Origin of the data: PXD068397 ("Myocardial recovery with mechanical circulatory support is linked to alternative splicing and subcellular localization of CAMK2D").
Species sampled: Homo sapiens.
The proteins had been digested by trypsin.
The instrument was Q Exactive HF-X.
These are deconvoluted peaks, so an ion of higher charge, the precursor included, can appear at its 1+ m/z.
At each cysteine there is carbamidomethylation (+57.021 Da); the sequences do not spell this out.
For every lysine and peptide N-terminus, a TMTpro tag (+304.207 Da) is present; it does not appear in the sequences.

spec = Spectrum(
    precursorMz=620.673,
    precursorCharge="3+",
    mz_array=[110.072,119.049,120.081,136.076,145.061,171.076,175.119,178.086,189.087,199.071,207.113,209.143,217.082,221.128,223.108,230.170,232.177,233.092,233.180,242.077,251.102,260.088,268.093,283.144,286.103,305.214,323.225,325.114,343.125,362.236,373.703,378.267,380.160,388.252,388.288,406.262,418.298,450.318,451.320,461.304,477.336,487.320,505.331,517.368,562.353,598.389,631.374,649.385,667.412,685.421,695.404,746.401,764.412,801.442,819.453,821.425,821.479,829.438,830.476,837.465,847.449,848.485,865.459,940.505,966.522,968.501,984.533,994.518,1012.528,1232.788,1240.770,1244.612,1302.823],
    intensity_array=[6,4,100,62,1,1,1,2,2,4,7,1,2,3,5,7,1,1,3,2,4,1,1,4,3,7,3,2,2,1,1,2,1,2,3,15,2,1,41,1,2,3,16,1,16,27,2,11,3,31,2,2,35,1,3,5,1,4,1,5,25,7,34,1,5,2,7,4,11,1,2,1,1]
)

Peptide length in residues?
Length: 11 residues.

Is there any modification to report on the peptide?
The answer is no.

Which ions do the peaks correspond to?
451.320: y1 +K, 598.389: y2 +F, 685.421: y3 +S, 848.485: y4 +Y, 406.262: b1 +T, 505.331: b2 +V, 562.353: b3 +G, 649.385: b4 +S, 764.412: b5 +D, 865.459: b6 +T, 1012.528: b7 +F, 667.412: y3-18, 830.476: y4-18, 487.320: b2-18, 631.374: b4-18, 746.401: b5-18, 847.449: b6-18, 994.518: b7-18, 1244.612: b9-18, 378.267: a1, 477.336: a2, 837.465: a6, 984.533: a7, 145.061: int(GS), 189.087: int(DT-28), 199.071: int(DT-18), 217.082: int(DT), 223.108: int(YS-28), 233.092: int(YS-18), 242.077: int(GSD-18), 251.102: int(YS), 260.088: int(GSD), 120.081: immonium F, 136.076: immonium Y, 305.214: intact tag

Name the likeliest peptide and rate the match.
TVGSDTFYSFK (very strong, 99%)

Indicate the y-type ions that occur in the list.
y1, y2, y3 and y4.

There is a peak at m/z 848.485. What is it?
Identity of m/z 848.485: y4 - the last 4 residues (YSFK), charge 1+.

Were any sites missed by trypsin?
No missed sites.

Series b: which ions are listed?
b1, b2, b3, b4, b5, b6 and b7.